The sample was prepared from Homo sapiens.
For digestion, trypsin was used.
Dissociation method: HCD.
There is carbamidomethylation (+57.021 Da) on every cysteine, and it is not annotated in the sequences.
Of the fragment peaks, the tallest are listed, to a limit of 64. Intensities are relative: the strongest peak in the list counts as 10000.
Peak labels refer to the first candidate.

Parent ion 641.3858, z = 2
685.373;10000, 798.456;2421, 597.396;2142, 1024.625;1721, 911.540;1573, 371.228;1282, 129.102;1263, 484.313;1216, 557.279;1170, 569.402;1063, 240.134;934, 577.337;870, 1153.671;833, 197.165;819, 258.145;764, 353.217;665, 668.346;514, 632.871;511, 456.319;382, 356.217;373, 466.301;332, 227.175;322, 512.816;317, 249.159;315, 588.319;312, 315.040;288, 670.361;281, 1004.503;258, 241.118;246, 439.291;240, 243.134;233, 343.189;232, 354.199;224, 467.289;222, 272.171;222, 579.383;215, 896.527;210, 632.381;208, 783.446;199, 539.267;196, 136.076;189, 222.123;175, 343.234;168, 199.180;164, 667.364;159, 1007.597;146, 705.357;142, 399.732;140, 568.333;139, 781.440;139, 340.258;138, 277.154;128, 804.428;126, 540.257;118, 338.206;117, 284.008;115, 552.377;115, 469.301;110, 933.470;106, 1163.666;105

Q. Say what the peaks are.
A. 129.102 y1-H2O+, 199.180 internal LL-CO, 227.175 internal LL, 240.134 b2-H2O+, 241.118 b2-NH3+, 243.134 internal EL, 258.145 b2+, 338.206 internal ELL-H2O, 340.258 internal LLL, 343.189 y6++, 343.234 a3+, 353.217 b3-H2O+, 354.199 b3-NH3+, 356.217 internal ELL, 371.228 b3+, 399.732 y7++, 456.319 a4+, 466.301 b4-H2O+, 467.289 b4-NH3+, 469.301 internal ELLL, 484.313 b4+, 512.816 y9++, 539.267 internal PGNNR, 568.333 b10++, 569.402 a5+, 577.337 y10++, 579.383 b5-H2O+, 588.319 y5+, 597.396 b5+, 632.381 p-H2O++, 632.871 p-NH3++, 668.346 y6-NH3+, 685.373 y6+, 798.456 y7+, 911.540 y8+, 1007.597 y9-NH3+, 1024.625 y9+, 1153.671 y10+

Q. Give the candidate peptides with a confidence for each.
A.
1. KELLLPGNNRK: firm

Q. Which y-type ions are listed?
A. y5, y6, y7, y8, y9 and y10.

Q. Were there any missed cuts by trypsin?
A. 2; cleavage was missed after K1 and R10.

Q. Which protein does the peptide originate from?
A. Intercellular adhesion molecule 1 (ICAM1, P05362), residues 67 to 77.